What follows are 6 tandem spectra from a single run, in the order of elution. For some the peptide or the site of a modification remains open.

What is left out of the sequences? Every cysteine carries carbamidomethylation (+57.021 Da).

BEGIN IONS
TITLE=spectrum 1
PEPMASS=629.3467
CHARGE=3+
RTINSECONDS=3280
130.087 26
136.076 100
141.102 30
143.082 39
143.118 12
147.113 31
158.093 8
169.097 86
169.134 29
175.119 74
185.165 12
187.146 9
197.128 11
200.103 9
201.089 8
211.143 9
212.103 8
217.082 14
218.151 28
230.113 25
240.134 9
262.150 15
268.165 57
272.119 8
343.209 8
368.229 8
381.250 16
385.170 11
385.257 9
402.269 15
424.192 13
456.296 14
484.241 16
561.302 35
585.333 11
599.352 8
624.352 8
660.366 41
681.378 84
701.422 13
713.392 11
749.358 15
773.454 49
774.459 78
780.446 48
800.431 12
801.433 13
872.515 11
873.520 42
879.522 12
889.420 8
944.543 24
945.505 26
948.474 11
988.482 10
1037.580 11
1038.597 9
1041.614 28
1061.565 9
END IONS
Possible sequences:
#1 AAGHSPDLVSAVVGQAHLR via the M+1 peak | 90%
Chemical formula: C81H133N27O25 | Calculated mass: 1883.9966 Da | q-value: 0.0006
Peak annotations:
175.12,y1
624.35,y5
681.38,y6
780.45,y7
879.52,y8
1037.58,y10
143.08,b2
200.10,b3
424.19,b5
749.36,b8
158.09,y1-NH3
988.48,b11-H2O

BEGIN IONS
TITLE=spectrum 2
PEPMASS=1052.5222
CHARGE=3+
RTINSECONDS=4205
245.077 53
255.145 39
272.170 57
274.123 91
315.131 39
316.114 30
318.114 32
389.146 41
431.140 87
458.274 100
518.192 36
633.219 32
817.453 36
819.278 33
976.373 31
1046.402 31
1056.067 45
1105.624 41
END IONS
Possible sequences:
#1 AMADEN[Deamidated]GEQVLEAYPSRPVQVQGLNSVPR | 85%
Chemical formula: C134H215N39O47S | Calculated mass: 3154.5353 Da | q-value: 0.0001 | Protein match: Translation initiation factor IF-2 (infB, A0AAJ5SH03)
Peak annotations:
272.17,y2
458.27,y4
817.45,y15 2+
274.12,b3
389.15,b4
518.19,b5
633.22,b6
819.28,b8
1046.40,b10
255.15,y2-NH3
245.08,internal DE
315.13,internal GEQ
316.11,internal ADE
431.14,internal ADEN[Deamidated]

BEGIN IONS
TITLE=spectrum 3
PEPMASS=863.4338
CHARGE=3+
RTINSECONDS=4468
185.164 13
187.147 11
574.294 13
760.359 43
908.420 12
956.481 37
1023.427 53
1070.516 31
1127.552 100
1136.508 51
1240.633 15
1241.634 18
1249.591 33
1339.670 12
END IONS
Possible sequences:
#1 AAEKTDEYDLIVLGGGPVGENVADR | 90%
Chemical formula: C111H178N30O41 | Calculated mass: 2587.2766 Da | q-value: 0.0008 | Termini: one end was not made by the enzyme
Peak annotations:
574.29,y5
760.36,y7
956.48,y9
1070.52,y11
1127.55,y12
1240.63,y13
1023.43,b9
1136.51,b10
1249.59,b11
1241.63,y13 isotope

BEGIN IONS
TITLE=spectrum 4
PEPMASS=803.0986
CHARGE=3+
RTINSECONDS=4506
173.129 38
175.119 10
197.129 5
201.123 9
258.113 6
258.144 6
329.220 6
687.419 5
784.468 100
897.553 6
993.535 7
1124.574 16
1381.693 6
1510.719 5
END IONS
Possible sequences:
#1 TVGVISHVEAMQEQIPAQLTVR via the M+1 peak | 85%
Chemical formula: C104H176N30O33S | Calculated mass: 2405.2737 Da | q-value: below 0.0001
Peak annotations:
175.12,y1
687.42,y6
784.47,y7
897.55,y8
201.12,b2
258.14,b3
993.54,b10
1124.57,b11
1381.69,b13
173.13,a2

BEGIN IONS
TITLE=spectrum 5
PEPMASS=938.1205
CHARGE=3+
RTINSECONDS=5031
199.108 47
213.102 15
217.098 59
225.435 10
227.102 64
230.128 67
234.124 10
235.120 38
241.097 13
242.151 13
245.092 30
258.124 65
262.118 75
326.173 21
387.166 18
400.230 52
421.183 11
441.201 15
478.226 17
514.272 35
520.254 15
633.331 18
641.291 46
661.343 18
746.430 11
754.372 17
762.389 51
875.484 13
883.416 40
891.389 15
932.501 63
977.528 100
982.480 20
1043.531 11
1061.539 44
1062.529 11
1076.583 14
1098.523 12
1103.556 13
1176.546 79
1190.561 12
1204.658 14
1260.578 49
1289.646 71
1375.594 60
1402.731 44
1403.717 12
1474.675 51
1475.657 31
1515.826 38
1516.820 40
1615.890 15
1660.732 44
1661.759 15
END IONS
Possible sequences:
#1 WAETCEPGEHVLIIDEGLTFNPQR via the M+1 peak | 99%
Chemical formula: C124H187N33O40S | Calculated mass: 2810.3334 Da | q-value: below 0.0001
Peak annotations:
400.23,y3
514.27,y4
661.34,y5
762.39,y6
875.48,y7
932.50,y8
1061.54,y9
1289.65,y11
1402.73,y12
1515.83,y13
258.12,b2
387.17,b3
1043.53,y9-H2O
230.13,a2
421.18,internal PGEH
520.25,internal PGEHV
633.33,internal PGEHVL
1516.82,y13 isotope

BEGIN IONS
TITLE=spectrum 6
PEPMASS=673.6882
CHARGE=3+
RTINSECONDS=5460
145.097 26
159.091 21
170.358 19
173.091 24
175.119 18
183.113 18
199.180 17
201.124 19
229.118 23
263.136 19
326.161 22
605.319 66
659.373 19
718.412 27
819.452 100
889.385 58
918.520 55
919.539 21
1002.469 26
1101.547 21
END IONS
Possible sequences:
#1 TATDKQEDIVVTLWRPF | 80%
#2 TATDKQEDLVVTLWRPF | 20%
Leucine and isoleucine cannot be told apart here.
Peak annotations, assuming the first:
263.14,y2
605.32,y4
718.41,y5
819.45,y6
918.52,y7
173.09,b2
889.39,b8
1002.47,b9
1101.55,b10
145.10,a2
183.11,internal VT-H2O
201.12,internal VT
229.12,internal DI
159.09,W immonium

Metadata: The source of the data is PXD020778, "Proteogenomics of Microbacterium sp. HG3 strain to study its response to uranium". Source species: Microbacterium sp. Proteins were separated by SDS-PAGE, gel bands were excised and digested with trypsin, and peptides were analysed by nanoLC-MS/MS with a 180-min gradient on a Q Exactive HF. Sample conditions: strain: HG3. Enzymatic digestion was performed using trypsin. Which instrument? Q Exactive HF.